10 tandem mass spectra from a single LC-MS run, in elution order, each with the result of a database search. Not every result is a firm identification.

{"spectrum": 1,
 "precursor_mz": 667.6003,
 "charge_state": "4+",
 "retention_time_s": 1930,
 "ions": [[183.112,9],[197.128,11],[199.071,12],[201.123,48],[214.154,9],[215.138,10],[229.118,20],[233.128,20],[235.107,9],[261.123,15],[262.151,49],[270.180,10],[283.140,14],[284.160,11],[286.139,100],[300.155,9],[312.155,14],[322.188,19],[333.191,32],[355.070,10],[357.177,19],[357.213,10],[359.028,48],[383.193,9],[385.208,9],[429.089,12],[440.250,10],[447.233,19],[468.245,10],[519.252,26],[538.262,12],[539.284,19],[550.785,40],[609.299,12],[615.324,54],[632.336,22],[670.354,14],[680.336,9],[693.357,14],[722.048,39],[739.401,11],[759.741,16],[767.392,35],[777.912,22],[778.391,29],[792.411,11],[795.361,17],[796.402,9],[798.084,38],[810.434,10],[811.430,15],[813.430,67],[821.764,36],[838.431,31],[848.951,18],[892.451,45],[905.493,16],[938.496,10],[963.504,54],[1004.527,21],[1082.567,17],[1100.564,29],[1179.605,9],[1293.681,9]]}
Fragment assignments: no assignments
Peptide call: unknown
Neutral mass: 2666.372 Da

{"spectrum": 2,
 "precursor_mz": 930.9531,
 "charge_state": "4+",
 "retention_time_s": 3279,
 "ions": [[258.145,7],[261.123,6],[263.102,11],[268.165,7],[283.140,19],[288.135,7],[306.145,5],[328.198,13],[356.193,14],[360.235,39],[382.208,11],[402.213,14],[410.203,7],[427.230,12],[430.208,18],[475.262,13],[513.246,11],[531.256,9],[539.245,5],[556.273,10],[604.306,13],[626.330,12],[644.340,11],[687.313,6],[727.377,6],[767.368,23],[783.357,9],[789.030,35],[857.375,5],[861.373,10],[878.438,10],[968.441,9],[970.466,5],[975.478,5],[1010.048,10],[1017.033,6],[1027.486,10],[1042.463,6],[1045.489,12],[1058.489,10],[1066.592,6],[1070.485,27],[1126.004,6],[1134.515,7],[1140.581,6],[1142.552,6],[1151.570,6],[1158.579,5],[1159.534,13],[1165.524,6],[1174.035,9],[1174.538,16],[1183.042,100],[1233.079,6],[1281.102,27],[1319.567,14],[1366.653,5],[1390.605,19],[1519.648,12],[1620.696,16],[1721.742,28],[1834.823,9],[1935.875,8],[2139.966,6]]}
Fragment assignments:
| m/z | ion |
|---|---|
| 360.235 | y3 |
| 475.262 | y4 |
| 604.306 | y5 |
| 767.368 | y6 |
| 1058.489 | y8 |
| 1159.534 | y9 |
| 1319.567 | y10 |
| 1390.605 | y11 |
| 1519.648 | y12 |
| 1620.696 | y13 |
| 1721.742 | y14 |
| 861.373 | y14++ |
| 1834.823 | y15 |
| 1935.875 | y16 |
| 968.441 | y16++ |
| 2139.966 | y18 |
| 1070.485 | y18++ |
| 1134.515 | y19++ |
| 1183.042 | y20++ |
| 789.030 | y20+++ |
| 1281.102 | y22++ |
| 356.193 | b4 |
| 427.230 | b5 |
| 556.273 | b6 |
| 687.313 | b7 |
| 1045.489 | b11 |
| 1158.579 | b12 |
| 1126.004 | y19-NH3++ |
| 1174.035 | y20-H2O++ |
| 1174.538 | y20-NH3++ |
| 410.203 | b5-NH3 |
| 539.245 | b6-NH3 |
| 857.375 | b9-H2O |
| 970.466 | b10-H2O |
| 1027.486 | b11-H2O |
| 1140.581 | b12-H2O |
| 328.198 | a4 |
| 258.145 | SIG internal |
| 268.165 | GLP internal |
| 283.140 | PQG internal |
| 288.135 | GFT-H2O internal |
| 306.145 | GFT internal |
| 382.208 | VPQG internal |
| 430.208 | PQGF internal |
| 531.256 | PQGFT internal |
| 626.330 | PVPQGF internal |
| 644.340 | PQGFTI internal |
Peptide call: GANLAEMTSIGLPVPQGFTITTEAC[+57.0215]TQYYEDGRK picked at isotope +2 [99%]
Neutral mass: 3719.783 Da (M+2 peak)

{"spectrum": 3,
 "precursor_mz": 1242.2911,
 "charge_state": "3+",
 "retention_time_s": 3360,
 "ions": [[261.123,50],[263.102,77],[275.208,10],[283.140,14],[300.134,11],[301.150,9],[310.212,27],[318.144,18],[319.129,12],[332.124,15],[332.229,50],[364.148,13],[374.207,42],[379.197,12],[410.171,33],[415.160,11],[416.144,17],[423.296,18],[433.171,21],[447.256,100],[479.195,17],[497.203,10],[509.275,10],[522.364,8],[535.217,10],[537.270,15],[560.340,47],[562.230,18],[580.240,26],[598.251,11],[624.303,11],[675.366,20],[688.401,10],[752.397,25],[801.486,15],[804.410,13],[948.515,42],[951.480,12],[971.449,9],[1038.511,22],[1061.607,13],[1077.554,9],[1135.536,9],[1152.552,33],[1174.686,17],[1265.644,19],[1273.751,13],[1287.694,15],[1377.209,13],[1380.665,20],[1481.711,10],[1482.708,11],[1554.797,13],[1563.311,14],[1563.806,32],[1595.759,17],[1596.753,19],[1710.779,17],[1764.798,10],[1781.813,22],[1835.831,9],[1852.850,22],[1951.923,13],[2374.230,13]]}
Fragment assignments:
| m/z | ion |
|---|---|
| 275.208 | y2 |
| 332.229 | y3 |
| 447.256 | y4 |
| 560.340 | y5 |
| 675.366 | y6 |
| 804.410 | y7 |
| 951.480 | y8 |
| 1038.511 | y9 |
| 1152.552 | y10 |
| 1265.644 | y11 |
| 1380.665 | y12 |
| 1481.711 | y13 |
| 1595.759 | y14 |
| 1710.779 | y15 |
| 1781.813 | y16 |
| 1852.850 | y17 |
| 1951.923 | y18 |
| 2374.230 | y22 |
| 1563.311 | y28++ |
| 263.102 | b2 |
| 410.171 | b3 |
| 497.203 | b4 |
| 598.251 | b5 |
| 971.449 | b8 |
| 1135.536 | y10-NH3 |
| 1764.798 | y16-NH3 |
| 1835.831 | y17-NH3 |
| 1554.797 | y28-NH3++ |
| 479.195 | b4-H2O |
| 580.240 | b5-H2O |
| 261.123 | PY internal |
| 301.150 | N[+0.9840]GK internal |
| 310.212 | PVL internal |
| 364.148 | SFE internal |
| 374.207 | PYI internal |
| 379.197 | YSK internal |
| 423.296 | PVLI internal |
| 522.364 | PVLIV internal |
| 537.270 | PYIY internal |
| 624.303 | PYIYS internal |
| 752.397 | PYIYSK internal |
| 1482.708 | y13 13C |
| 1563.806 | y28++ 13C |
| 1596.753 | y14 13C |
Peptide call: FDFSTPYIYSKPVLIVAADNTDINSFEDIN[+0.9840]GKK picked at isotope +2 [90%]
Neutral mass: 3723.851 Da (M+2 peak)

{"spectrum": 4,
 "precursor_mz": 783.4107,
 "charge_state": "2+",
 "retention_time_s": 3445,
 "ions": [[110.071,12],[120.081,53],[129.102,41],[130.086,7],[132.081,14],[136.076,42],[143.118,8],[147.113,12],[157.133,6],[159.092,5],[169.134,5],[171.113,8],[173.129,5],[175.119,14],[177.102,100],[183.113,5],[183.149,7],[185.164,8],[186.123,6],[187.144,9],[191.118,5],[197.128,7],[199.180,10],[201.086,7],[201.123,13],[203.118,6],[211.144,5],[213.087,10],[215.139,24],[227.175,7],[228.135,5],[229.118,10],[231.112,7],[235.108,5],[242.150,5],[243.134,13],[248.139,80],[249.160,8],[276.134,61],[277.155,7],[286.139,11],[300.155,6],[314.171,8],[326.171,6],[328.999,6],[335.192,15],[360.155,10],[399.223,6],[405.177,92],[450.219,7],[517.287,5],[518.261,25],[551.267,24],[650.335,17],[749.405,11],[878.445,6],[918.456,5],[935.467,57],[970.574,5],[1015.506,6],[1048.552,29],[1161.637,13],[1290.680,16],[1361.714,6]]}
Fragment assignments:
| m/z | ion |
|---|---|
| 147.113 | y1 |
| 335.192 | y3 |
| 450.219 | y4 |
| 551.267 | y5 |
| 650.335 | y6 |
| 749.405 | y7 |
| 878.445 | y8 |
| 935.467 | y9 |
| 1048.552 | y10 |
| 1161.637 | y11 |
| 1290.680 | y12 |
| 1361.714 | y13 |
| 276.134 | b2 |
| 405.177 | b3 |
| 518.261 | b4 |
| 129.102 | y1-H2O |
| 130.086 | y1-NH3 |
| 177.102 | a1 |
| 248.139 | a2 |
| 143.118 | LG-CO internal |
| 171.113 | LG internal |
| 173.129 | VT-CO internal |
| 183.113 | VT-H2O internal |
| 199.180 | LL-CO internal |
| 201.086 | AE internal |
| 201.123 | VT internal |
| 215.139 | EL-CO internal |
| 227.175 | LL internal |
| 229.118 | EV internal |
| 243.134 | EL internal |
| 286.139 | GEV internal |
| 300.155 | LGE internal |
| 314.171 | AEL internal |
| 399.223 | LGEV internal |
| 120.081 | imm(F) |
Peptide call: [+57.0215]-FAELLGEVVTDSTK [85%]
Neutral mass: 1564.807 Da

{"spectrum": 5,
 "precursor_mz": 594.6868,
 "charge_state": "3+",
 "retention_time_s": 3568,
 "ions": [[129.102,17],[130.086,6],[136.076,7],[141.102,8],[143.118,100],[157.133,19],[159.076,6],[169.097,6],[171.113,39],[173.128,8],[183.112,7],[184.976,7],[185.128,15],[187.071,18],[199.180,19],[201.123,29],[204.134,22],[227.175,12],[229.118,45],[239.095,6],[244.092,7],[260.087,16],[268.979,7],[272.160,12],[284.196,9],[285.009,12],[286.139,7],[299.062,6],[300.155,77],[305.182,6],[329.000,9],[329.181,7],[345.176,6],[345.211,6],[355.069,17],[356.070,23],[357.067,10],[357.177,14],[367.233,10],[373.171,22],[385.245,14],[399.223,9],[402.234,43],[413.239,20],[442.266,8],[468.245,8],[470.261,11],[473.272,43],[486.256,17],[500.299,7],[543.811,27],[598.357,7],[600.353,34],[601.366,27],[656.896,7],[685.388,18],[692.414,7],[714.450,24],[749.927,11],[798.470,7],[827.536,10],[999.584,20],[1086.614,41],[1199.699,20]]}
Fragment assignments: no assignments
Peptide call: no reliable match
Neutral mass: 1781.039 Da

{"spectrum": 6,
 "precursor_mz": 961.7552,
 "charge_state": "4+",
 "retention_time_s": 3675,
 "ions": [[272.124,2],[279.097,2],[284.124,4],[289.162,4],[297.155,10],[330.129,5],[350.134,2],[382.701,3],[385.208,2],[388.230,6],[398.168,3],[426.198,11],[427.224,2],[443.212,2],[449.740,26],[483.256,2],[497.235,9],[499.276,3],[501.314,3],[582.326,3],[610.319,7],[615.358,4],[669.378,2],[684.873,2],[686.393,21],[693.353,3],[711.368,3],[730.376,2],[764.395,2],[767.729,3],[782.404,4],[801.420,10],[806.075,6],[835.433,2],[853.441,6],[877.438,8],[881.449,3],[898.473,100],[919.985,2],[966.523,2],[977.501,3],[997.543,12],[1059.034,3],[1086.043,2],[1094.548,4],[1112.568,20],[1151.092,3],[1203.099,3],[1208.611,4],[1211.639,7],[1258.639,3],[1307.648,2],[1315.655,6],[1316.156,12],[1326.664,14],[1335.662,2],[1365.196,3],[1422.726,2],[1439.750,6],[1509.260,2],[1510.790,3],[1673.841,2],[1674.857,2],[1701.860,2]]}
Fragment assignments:
| m/z | ion |
|---|---|
| 289.162 | y2 |
| 388.230 | y3 |
| 501.314 | y4 |
| 615.358 | y5 |
| 686.393 | y6 |
| 801.420 | y7 |
| 898.473 | y8 |
| 449.740 | y8++ |
| 997.543 | y9 |
| 499.276 | y9++ |
| 1112.568 | y10 |
| 1211.639 | y11 |
| 1326.664 | y12 |
| 1439.750 | y13 |
| 1510.790 | y14 |
| 1673.841 | y15 |
| 1509.260 | y27++ |
| 711.368 | b7 |
| 1365.196 | b25++ |
| 1422.726 | b26++ |
| 881.449 | y8-NH3 |
| 1094.548 | y10-H2O |
| 693.353 | b7-H2O |
| 272.124 | AEA internal |
| 279.097 | DY internal |
| 284.124 | PDA internal |
| 297.155 | PQA internal |
| 330.129 | DVD internal |
| 350.134 | DYA internal |
| 385.208 | AEAL internal |
| 398.168 | PDAN internal |
| 426.198 | PQAE internal |
| 443.212 | IDVD internal |
| 497.235 | PQAEA internal |
| 610.319 | PQAEAL internal |
| 1674.857 | y15 13C |
Peptide call: TIPQAEALTAALEKINEKMDYAIDVDVPDANIVNR picked at isotope +3 [75%] / TIPQAEALTAALEKIN[+0.9840]EKMDYAIDVDVPDANIVNR picked at isotope +2 [15%]
Neutral mass: 3842.992 Da (M+3 peak)

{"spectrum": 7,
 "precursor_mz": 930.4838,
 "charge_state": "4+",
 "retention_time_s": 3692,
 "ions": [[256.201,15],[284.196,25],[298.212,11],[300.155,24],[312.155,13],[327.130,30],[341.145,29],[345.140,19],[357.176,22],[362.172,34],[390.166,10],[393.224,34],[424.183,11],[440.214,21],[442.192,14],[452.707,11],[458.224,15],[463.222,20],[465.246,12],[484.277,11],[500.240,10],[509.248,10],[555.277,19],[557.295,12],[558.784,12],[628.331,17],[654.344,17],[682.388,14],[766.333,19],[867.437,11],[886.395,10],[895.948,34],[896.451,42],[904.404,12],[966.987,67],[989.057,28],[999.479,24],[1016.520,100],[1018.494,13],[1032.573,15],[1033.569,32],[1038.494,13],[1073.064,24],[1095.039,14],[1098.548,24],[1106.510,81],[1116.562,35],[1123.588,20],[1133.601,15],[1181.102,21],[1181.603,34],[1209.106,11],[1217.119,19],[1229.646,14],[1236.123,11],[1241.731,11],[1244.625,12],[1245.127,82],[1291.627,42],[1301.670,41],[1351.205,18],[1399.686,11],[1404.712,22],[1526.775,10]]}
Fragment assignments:
| m/z | ion |
|---|---|
| 393.224 | y3 |
| 766.333 | y6 |
| 1106.510 | y9 |
| 1291.627 | y11 |
| 1404.712 | y12 |
| 867.437 | y15++ |
| 895.948 | y16++ |
| 966.987 | y18++ |
| 1016.520 | y19++ |
| 1073.064 | y20++ |
| 1123.588 | y21++ |
| 1181.102 | y22++ |
| 1245.127 | y24++ |
| 1301.670 | y25++ |
| 1351.205 | y26++ |
| 362.172 | b3 |
| 463.222 | b4 |
| 904.404 | b8 |
| 1116.562 | b10 |
| 1229.646 | b11 |
| 1236.123 | y24-H2O++ |
| 886.395 | b8-H2O |
| 999.479 | b9-H2O |
| 1098.548 | b10-H2O |
| 284.196 | IVA internal |
| 327.130 | QDT-H2O internal |
| 341.145 | PQD internal |
| 345.140 | QDT internal |
| 357.176 | IGAD internal |
| 442.192 | TPQD internal |
| 458.224 | QDTL internal |
| 555.277 | PQDTL internal |
| 654.344 | PQDTLV internal |
| 896.451 | y16++ 13C |
| 1181.603 | y22++ 13C |
Peptide call: TLM[+15.9949]TPQDTLVIGADTIVAAGSEILGKPKDEEDAFR picked at isotope +1 [99%]
Neutral mass: 3717.906 Da (M+1 peak)

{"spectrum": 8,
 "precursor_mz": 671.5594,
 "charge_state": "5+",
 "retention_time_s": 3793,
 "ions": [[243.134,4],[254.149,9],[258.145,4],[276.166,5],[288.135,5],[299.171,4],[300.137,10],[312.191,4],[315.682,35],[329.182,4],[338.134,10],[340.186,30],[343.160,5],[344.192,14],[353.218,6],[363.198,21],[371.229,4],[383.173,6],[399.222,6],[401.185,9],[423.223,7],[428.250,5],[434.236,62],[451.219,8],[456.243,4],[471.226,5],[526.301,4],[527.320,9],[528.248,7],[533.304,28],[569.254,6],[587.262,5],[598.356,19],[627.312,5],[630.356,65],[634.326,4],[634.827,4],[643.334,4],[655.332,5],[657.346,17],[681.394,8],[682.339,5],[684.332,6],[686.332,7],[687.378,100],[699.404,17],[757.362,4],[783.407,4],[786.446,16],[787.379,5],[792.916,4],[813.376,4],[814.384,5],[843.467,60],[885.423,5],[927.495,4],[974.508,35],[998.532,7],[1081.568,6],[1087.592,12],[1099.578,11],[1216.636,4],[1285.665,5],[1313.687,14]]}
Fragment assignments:
| m/z | ion |
|---|---|
| 276.166 | y2 |
| 363.198 | y3 |
| 434.236 | y4 |
| 533.304 | y5 |
| 630.356 | y6 |
| 315.682 | y6++ |
| 687.378 | y7 |
| 344.192 | y7++ |
| 786.446 | y8 |
| 843.467 | y9 |
| 974.508 | y10 |
| 1087.592 | y11 |
| 1216.636 | y12 |
| 1313.687 | y13 |
| 657.346 | y13++ |
| 329.182 | b3 |
| 598.356 | b6 |
| 699.404 | b7 |
| 927.495 | b9 |
| 998.532 | b10 |
| 1099.578 | b11 |
| 1285.665 | b12 |
| 643.334 | b12++ |
| 681.394 | b7-H2O |
| 1081.568 | b11-H2O |
| 634.326 | b12-H2O++ |
| 783.407 | b16-H2O++ |
| 243.134 | EL internal |
| 254.149 | VGP internal |
| 258.145 | KE internal |
| 288.135 | TW internal |
| 299.171 | VAGA internal |
| 300.137 | PMA internal |
| 340.186 | PEI internal |
| 343.160 | GGVE internal |
| 353.218 | VGPV internal |
| 371.229 | KEL internal |
| 399.222 | ELGV internal |
| 401.185 | TPMA internal |
| 428.250 | KELG internal |
| 456.243 | PVAST internal |
| 471.226 | PEIM internal |
| 528.248 | PEIMG internal |
| 587.262 | PMATW internal |
| 627.312 | PEIMGV internal |
| 686.332 | PMATWV internal |
| 634.827 | b12-H2O++ 13C |
Peptide call: AKELGVTPMATWVAGALGGVEPEIMGVGPVASTR picked at isotope +2 [99%]
Neutral mass: 3352.761 Da (M+2 peak)

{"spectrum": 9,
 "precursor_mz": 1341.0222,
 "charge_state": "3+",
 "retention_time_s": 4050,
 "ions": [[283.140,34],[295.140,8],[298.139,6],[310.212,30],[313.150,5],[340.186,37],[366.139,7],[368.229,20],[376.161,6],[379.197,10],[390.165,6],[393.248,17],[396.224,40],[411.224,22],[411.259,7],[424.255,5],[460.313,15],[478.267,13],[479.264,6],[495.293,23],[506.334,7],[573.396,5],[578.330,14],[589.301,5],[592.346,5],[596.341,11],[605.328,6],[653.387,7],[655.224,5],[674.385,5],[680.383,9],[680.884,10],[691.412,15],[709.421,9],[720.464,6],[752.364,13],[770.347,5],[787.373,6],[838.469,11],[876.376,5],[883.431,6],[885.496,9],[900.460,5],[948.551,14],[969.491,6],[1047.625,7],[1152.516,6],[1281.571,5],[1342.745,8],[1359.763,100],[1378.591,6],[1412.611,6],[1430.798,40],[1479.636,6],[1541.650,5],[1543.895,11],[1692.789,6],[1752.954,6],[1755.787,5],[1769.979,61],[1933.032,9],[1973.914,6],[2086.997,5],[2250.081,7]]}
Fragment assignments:
| m/z | ion |
|---|---|
| 460.313 | y4 |
| 573.396 | y5 |
| 720.464 | y6 |
| 948.551 | y8 |
| 1047.625 | y9 |
| 1359.763 | y12 |
| 680.383 | y12++ |
| 1430.798 | y13 |
| 1543.895 | y14 |
| 1769.979 | y16 |
| 885.496 | y16++ |
| 1933.032 | y17 |
| 283.140 | b3 |
| 396.224 | b4 |
| 495.293 | b5 |
| 596.341 | b6 |
| 709.421 | b7 |
| 838.469 | b8 |
| 1973.914 | b18 |
| 2086.997 | b19 |
| 2250.081 | b20 |
| 1342.745 | y12-NH3 |
| 1752.954 | y16-NH3 |
| 379.197 | b4-NH3 |
| 478.267 | b5-NH3 |
| 578.330 | b6-H2O |
| 691.412 | b7-H2O |
| 368.229 | a4 |
| 295.140 | PNT-H2O internal |
| 310.212 | PIV internal |
| 313.150 | PNT internal |
| 340.186 | PEI internal |
| 376.161 | NNF internal |
| 390.165 | YPE internal |
| 411.224 | PEIA internal |
| 411.259 | PIVT internal |
| 424.255 | NPIV internal |
| 653.387 | PIVTIE internal |
| 680.884 | y12++ 13C |
Peptide call: ANPIVTIEMEN[+0.9840]GDIM[+15.9949]KAELYPEIAPNTVNNFISLIK picked at isotope +2 [90%]
Neutral mass: 4020.045 Da (M+2 peak)

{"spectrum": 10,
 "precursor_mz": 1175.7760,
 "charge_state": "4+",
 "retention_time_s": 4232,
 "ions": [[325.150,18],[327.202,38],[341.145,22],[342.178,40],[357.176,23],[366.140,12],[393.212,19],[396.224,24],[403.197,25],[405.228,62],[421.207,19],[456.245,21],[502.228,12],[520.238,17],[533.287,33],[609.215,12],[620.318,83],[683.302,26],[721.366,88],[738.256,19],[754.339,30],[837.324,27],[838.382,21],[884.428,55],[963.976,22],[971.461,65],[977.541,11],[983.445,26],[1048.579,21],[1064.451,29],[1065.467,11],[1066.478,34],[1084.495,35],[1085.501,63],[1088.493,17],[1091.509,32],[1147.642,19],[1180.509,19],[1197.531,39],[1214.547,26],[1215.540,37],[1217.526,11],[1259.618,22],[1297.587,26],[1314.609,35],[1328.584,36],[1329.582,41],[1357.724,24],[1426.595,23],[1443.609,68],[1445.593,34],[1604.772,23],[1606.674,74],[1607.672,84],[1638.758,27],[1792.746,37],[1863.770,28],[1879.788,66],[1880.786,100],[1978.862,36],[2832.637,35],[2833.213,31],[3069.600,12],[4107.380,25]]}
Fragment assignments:
| m/z | ion |
|---|---|
| 405.228 | y3 |
| 533.287 | y4 |
| 620.318 | y5 |
| 721.366 | y6 |
| 884.428 | y7 |
| 971.461 | y8 |
| 1085.501 | y9 |
| 1214.547 | y10 |
| 1328.584 | y11 |
| 1443.609 | y12 |
| 1606.674 | y13 |
| 1792.746 | y14 |
| 1879.788 | y15 |
| 1978.862 | y16 |
| 421.207 | b4 |
| 683.302 | b6 |
| 754.339 | b7 |
| 983.445 | b9 |
| 1084.495 | b10 |
| 1215.540 | b11 |
| 1314.609 | b12 |
| 1426.595 | y12-NH3 |
| 403.197 | b4-H2O |
| 1066.478 | b10-H2O |
| 1197.531 | b11-H2O |
| 1297.587 | b12-NH3 |
| 1638.758 | b15-NH3 |
| 393.212 | a4 |
| 327.202 | VQV internal |
| 342.178 | VNQ internal |
| 357.176 | EVQ internal |
| 456.245 | EVQV internal |
| 520.238 | QYEV internal |
| 1329.582 | y11 13C |
| 1607.672 | y13 13C |
| 1880.786 | y15 13C |
Peptide call: YGSLFDATQTMVNQVSDDQYEVQVVSWYDNENSYTSQMVR picked at isotope +3 [65%] / YGSLFDATQTMVN[+0.9840]QVSDDQYEVQVVSWYDNENSYTSQMVR picked at isotope +2 [10%] / YGSLFDATQTMVNQVSDDQ[+0.9840]YEVQVVSWYDNENSYTSQMVR picked at isotope +2 [10%] / YGSLFDATQTMVNQ[+0.9840]VSDDQYEVQVVSWYDNENSYTSQMVR picked at isotope +2 [5%]
Neutral mass: 4699.075 Da (M+3 peak)

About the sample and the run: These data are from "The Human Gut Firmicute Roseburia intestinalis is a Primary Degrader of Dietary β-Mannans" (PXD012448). Origin (species): Roseburia intestinalis L1-82. Enzyme used for proteolysis: trypsin. Fragment spectra were generated by HCD and measured on Q Exactive.